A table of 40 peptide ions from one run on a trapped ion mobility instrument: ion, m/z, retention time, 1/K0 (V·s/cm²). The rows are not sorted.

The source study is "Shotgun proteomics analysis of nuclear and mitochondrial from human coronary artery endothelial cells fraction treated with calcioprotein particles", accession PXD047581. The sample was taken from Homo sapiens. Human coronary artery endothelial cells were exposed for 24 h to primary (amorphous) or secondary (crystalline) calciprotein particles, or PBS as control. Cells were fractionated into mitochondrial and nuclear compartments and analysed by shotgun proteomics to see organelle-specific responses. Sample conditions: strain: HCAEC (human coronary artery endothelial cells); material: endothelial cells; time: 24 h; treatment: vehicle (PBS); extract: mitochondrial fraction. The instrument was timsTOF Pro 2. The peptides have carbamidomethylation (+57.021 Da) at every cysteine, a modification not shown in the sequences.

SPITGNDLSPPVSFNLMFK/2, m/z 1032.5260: 50.4 min, 1/K0 1.171
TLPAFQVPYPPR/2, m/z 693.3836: 40.1 min, 1/K0 1.001
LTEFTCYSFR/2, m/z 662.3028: 31.2 min, 1/K0 0.941
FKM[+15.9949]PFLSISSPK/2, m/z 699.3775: 28.8 min, 1/K0 1.013
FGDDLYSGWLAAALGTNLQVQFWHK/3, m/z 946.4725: 53.3 min, 1/K0 1.085
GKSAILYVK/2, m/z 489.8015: 13.5 min, 1/K0 0.846
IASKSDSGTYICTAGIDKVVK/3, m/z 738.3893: 24.0 min, 1/K0 0.989
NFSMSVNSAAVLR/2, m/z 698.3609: 33.5 min, 1/K0 0.963
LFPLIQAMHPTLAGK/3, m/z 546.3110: 43.2 min, 1/K0 0.839
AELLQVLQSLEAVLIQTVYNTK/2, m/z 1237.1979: 54.9 min, 1/K0 1.327
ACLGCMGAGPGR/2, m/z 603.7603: 15.4 min, 1/K0 0.888
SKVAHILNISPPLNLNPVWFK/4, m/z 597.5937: 47.6 min, 1/K0 0.845
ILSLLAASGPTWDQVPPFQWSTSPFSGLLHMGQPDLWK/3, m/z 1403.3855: 54.5 min, 1/K0 1.224
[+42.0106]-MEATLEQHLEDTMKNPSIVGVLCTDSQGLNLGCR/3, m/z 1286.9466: 51.7 min, 1/K0 1.229
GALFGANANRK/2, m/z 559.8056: 10.8 min, 1/K0 0.896
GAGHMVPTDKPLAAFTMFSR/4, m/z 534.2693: 38.7 min, 1/K0 0.843
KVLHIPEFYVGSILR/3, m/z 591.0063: 41.6 min, 1/K0 0.857
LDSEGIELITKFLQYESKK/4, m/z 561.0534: 42.0 min, 1/K0 0.811
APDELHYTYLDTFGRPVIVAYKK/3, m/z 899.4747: 37.4 min, 1/K0 1.008
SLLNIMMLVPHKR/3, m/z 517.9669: 42.6 min, 1/K0 0.780
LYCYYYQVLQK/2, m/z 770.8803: 34.0 min, 1/K0 1.040
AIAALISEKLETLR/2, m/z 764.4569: 40.5 min, 1/K0 1.102
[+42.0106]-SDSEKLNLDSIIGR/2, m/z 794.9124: 40.5 min, 1/K0 1.067
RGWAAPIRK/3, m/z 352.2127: 9.9 min, 1/K0 0.698
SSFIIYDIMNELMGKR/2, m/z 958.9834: 53.8 min, 1/K0 1.190
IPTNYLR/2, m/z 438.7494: 18.3 min, 1/K0 0.800
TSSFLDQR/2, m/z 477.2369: 15.9 min, 1/K0 0.798
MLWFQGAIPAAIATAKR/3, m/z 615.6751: 45.9 min, 1/K0 0.926
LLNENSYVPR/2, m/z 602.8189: 21.9 min, 1/K0 0.944
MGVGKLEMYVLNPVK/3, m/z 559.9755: 39.5 min, 1/K0 0.804
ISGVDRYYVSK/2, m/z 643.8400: 15.3 min, 1/K0 0.941
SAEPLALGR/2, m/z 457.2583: 19.2 min, 1/K0 0.778
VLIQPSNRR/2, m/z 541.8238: 9.9 min, 1/K0 0.886
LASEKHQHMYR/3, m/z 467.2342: 8.1 min, 1/K0 0.782
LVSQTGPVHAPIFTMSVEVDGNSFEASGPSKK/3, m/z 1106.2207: 40.9 min, 1/K0 1.256
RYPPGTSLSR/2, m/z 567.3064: 10.2 min, 1/K0 0.888
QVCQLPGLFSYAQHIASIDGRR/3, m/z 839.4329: 44.2 min, 1/K0 1.027
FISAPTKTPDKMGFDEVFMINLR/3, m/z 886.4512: 46.1 min, 1/K0 1.020
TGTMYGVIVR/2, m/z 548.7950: 25.5 min, 1/K0 0.865
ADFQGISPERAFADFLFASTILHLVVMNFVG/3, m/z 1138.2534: 54.9 min, 1/K0 1.147